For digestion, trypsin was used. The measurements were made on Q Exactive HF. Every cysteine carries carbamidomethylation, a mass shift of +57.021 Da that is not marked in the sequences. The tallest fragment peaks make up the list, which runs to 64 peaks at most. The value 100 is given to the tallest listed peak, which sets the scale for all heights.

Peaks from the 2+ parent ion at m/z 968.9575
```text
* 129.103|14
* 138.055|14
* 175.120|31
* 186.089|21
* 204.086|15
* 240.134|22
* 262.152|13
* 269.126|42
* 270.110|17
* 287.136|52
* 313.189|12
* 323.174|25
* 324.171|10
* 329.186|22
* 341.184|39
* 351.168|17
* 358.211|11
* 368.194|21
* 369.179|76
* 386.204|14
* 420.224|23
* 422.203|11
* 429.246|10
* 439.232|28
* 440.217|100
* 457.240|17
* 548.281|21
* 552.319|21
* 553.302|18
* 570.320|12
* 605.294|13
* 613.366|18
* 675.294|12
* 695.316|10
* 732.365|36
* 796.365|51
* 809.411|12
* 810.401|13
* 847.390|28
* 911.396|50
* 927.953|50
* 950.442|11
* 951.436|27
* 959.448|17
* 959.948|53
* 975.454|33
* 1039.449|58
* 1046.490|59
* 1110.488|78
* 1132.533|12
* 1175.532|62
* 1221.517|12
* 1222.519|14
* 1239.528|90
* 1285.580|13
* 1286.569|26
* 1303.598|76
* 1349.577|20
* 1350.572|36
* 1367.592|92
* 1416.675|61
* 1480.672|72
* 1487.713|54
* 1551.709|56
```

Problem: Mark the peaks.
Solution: 175.120 -> y1+ +R, 262.152 -> y2+ +S, 420.224 -> y4+ +GT, 548.281 -> y5+ +Q, 695.316 -> y6+ +M(+15.99), 796.365 -> y7+ +T, 911.396 -> y8+ +D, 1039.449 -> y9+ +Q, 1110.488 -> y10+ +A, 1239.528 -> y11+ +E, 1367.592 -> y12+ +Q, 1480.672 -> y13+ +L, 1551.709 -> y14+ +A, 186.089 -> b2+ +QG, 287.136 -> b3+ +T, 386.204 -> b4+ +V, 457.240 -> b5+ +A, 732.365 -> y7-CH4SO+, 847.390 -> y8-CH4SO+, 975.454 -> y9-CH4SO+, 1046.490 -> y10-CH4SO+, 1175.532 -> y11-CH4SO+, 1221.517 -> y11-H2O+, 1303.598 -> y12-CH4SO+, 1349.577 -> y12-H2O+, 1350.572 -> y12-NH3+, 675.294 -> y12-H2O++, 1416.675 -> y13-CH4SO+, 1487.713 -> y14-CH4SO+, 269.126 -> b3-H2O+, 270.110 -> b3-NH3+, 368.194 -> b4-H2O+, 369.179 -> b4-NH3+, 439.232 -> b5-H2O+, 440.217 -> b5-NH3+, 552.319 -> b6-H2O+, 553.302 -> b6-NH3+, 809.411 -> b8-H2O+, 810.401 -> b8-NH3+, 358.211 -> a4+, 429.246 -> a5+, 959.948 -> parent-H2O++, 313.189 -> int(ALQ), 329.186 -> int(GTVA), 1222.519 -> y11-H2O+ isotope

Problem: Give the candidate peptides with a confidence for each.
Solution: QGTVALQEAQDTM(+15.99)QGTSR
Est. probability: 99%

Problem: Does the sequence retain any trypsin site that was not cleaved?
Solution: It has none.